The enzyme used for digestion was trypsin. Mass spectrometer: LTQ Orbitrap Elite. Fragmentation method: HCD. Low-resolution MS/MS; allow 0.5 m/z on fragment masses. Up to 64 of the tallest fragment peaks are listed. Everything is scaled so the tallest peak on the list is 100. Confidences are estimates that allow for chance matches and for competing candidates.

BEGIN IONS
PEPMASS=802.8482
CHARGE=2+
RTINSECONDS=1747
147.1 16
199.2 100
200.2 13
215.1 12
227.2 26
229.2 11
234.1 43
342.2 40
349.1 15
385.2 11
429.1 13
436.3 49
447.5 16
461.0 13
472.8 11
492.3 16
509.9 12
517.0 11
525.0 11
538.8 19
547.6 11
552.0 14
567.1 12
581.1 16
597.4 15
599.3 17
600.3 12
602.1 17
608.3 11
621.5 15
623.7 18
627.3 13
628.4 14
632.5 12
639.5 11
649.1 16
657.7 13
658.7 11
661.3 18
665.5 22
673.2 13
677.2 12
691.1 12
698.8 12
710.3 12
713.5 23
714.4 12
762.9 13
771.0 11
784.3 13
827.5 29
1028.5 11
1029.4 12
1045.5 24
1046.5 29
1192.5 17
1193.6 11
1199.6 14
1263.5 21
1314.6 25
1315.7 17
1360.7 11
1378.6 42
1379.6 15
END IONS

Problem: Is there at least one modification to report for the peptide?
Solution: Yes. Mods: oxidation on M5 and dioxidation on W6.

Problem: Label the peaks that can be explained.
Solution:
147.1: y1+ +K
234.1: y2+ +S
349.1: y3+ +D
436.3: y4+ +S
599.3: y5+ +Y
827.5: y7+ +NN
1045.5: y8+ +W(diox)
1192.5: y9+ +M(ox)
1263.5: y10+ +A
632.5: y10++
1378.6: y11+ +D
227.2: b2+ +LL
342.2: b3+ +D
199.2: a2+
385.2: a4+
1193.6: y9+ iso1
1379.6: y11+ iso1

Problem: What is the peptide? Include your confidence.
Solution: LLDAM(ox)W(diox)NNYSDSK, 0.90